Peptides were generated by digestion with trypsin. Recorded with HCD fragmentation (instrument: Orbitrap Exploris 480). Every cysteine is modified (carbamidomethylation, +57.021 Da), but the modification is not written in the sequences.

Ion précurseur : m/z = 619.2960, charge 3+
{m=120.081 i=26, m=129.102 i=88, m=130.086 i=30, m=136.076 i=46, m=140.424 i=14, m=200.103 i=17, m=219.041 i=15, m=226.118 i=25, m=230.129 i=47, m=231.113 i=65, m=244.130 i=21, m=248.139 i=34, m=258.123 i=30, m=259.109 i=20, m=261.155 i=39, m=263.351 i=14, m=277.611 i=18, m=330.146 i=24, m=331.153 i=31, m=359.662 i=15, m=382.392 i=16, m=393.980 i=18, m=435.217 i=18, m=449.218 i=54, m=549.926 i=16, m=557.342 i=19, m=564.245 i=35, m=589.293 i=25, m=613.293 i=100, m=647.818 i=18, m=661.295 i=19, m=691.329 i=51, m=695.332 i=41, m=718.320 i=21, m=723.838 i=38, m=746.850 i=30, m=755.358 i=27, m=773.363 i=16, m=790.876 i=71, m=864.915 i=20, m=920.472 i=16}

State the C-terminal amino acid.
K, lysine.

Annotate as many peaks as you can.
ion	m/z
imm F	120.08
y1-H2O+	129.10
y1-NH3+	130.09
imm Y	136.08
AQ internal	200.10
y2-NH3+	244.13
a2+	248.14
b2-H2O+	258.12
b2-NH3+	259.11
y2+	261.16
b3-NH3+	330.15
y6++	331.15
y7++	359.66
y4+	449.22
y5+	564.25
b11-H2O++	589.29
prec-H2O+++	613.29
y12++	647.82
y6+	661.30
y13++	691.33
b13-H2O++	695.33
y7+	718.32
b14-H2O++	723.84
y14-NH3++	746.85
y14++	755.36
y15++	790.88

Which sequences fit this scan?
{"QFAQSVRSAYGPN[+0.9840]GMNK": 0.99}

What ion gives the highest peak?
It is prec-H2O+++ at m/z 613.293: the whole peptide after loss of water.

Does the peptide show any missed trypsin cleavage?
The sequence shows 1: after R7.